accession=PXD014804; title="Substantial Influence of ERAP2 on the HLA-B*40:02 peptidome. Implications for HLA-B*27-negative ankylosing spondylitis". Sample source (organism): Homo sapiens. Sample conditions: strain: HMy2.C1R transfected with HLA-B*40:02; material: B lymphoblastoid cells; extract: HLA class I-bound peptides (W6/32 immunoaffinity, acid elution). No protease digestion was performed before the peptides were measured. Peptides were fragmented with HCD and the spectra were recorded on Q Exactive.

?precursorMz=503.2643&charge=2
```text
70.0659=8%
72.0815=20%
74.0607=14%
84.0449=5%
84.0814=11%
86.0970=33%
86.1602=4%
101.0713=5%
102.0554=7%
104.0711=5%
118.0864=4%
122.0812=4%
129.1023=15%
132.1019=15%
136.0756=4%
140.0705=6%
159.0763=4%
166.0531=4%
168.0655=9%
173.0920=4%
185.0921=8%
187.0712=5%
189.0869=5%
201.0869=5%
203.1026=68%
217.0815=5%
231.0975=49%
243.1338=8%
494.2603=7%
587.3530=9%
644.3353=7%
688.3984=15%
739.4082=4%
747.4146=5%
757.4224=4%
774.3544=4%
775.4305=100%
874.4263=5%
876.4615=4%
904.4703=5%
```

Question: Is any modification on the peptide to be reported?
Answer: Negative.

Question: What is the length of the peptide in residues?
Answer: 9 amino acid residues.

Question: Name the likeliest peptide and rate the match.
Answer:
1. TESTARVEL, probability 99%

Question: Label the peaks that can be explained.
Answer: 132.1019 y1; 587.3530 y5; 688.3984 y6; 775.4305 y7; 904.4703 y8; 231.0975 b2; 874.4263 b8; 243.1338 y2-H2O; 757.4224 y7-H2O; 74.0607 a1; 203.1026 a2; 494.2603 precursor-H2O++; 173.0920 int(TA); 189.0869 int(ST); 217.0815 int(ES); 72.0815 immonium V; 84.0449 immonium E-H2O; 86.0970 immonium L/I; 102.0554 immonium E

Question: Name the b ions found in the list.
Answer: b2 and b8.

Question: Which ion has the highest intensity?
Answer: m/z 775.4305: y7, the last 7 residues (STARVEL), charge 1+.